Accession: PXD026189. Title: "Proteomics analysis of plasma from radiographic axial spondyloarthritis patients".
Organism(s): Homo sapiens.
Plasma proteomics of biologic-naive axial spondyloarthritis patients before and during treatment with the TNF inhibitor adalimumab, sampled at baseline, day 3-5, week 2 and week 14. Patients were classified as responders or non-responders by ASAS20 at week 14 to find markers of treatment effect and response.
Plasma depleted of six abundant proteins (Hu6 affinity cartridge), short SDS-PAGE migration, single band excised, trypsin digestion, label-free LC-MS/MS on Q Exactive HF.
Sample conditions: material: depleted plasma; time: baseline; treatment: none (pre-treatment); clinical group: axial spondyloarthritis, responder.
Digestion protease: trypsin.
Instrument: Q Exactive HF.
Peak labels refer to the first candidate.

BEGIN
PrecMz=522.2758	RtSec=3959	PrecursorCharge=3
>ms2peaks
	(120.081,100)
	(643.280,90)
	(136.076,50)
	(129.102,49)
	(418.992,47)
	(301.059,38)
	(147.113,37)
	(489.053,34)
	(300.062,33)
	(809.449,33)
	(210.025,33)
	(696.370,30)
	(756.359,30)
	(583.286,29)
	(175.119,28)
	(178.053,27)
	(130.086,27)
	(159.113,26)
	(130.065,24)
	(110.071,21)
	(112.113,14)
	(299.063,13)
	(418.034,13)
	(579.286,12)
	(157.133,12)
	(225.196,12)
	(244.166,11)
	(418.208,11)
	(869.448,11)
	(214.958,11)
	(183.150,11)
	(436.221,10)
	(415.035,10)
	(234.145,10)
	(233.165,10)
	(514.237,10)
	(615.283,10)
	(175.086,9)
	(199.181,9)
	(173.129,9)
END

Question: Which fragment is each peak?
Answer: {"y1": 147.113, "y2": 234.145, "y3": 436.221, "y4": 583.286, "y5": 696.370, "y6": 809.449, "b4": 514.237, "b5": 643.280, "b6": 756.359, "b7": 869.448, "y1-H2O": 129.102, "y1-NH3": 130.086, "y3-H2O": 418.208, "a5": 615.283, "immonium F": 120.081}

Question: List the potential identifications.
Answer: RQDNEILIFW[Oxidation]SK
Conf.: 90%

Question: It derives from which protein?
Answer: C-reactive protein (CRP, P02741), residues 76 to 87.

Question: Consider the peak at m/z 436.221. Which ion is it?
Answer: The peak at m/z 436.221 is the ion y3, which here means the last 3 residues (WSK), charge 1+.